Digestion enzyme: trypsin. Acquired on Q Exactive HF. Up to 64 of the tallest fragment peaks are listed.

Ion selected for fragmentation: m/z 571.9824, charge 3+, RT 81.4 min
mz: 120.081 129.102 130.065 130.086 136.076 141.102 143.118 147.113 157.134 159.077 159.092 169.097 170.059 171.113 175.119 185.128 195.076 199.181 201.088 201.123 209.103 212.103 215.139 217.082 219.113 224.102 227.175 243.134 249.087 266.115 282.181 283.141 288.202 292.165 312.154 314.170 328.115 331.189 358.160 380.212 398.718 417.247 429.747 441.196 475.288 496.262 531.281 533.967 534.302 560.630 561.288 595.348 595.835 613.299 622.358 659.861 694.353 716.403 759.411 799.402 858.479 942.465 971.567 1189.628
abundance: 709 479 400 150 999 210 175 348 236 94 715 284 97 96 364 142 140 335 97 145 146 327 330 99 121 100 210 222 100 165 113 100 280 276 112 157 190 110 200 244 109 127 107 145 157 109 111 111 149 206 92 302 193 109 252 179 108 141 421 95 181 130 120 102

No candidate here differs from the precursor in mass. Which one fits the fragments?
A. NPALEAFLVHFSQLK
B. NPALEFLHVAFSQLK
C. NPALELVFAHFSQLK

A
Matched b and y ions per candidate: 13 for A, 8 for B and 10 for C.

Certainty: 99%
Fragment ions: immonium F 120.081; y1-H2O 129.102; y1-NH3 130.086; y1 147.113; b2-NH3 195.076; b2 212.103; b3-NH3 266.115; int. PAL 282.181; b3 283.141; int. ALE 314.170; y6^2 380.212; y7^2 429.747; y4 475.288; y14^3 533.967; y14^3+i 534.302; y10^2 595.348; y5 622.358; y11^2 659.861; y12^2 716.403; y6 759.411; y7 858.479; y8 971.567